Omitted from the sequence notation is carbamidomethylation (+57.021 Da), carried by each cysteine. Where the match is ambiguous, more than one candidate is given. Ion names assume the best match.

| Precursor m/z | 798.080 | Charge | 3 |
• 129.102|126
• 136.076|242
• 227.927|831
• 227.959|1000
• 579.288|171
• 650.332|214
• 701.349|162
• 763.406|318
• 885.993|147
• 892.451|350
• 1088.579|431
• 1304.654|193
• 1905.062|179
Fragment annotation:
  579.29 y(4)
  650.33 y(5) +A
  763.41 y(6) +L
  892.45 y(7) +E
  1088.58 y(9) +PV
  885.99 y(15)²⁺
  1304.65 b(11)
  701.35 b(12)²⁺ +P
  136.08 immonium Y
Proposed peptide: YDDEVKRVVAEPVELAQEFR (0.90)
Formula: C106H166N28O35 | Calculated monoisotopic mass: 2391.2070 Da | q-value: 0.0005 | Precursor neutral mass: 2391.218 Da | Order not shown by the fragments: Y1-V5, K6-E11, Q17-R20

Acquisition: Species listed for the study: Mus musculus and Heterocephalus glaber. Sample details: extract: in-gel tryptic digest. Enzyme: trypsin. Recorded with HCD fragmentation (instrument: Orbitrap Exploris 480).